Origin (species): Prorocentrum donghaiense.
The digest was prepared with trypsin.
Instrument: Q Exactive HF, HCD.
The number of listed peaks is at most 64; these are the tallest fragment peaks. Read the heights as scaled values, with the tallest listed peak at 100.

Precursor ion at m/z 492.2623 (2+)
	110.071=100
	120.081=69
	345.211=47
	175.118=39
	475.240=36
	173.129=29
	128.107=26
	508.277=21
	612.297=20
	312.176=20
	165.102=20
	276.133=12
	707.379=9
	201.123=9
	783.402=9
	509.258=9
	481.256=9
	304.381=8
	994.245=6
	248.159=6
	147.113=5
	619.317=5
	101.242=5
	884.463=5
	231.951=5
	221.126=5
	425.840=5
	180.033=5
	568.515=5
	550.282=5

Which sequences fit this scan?
VTFQYPTK
Conf.: very strong, 99%
Also possible: none

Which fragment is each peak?
imm F: 120.081
y1: 147.113
a2: 173.129
b2: 201.123
y2: 248.159
y3: 345.211
y4: 508.277
y5-NH3: 619.317
y6: 783.402
y7: 884.463

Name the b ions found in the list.
b2.

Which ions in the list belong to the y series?
y1, y2, y3, y4, y6 and y7.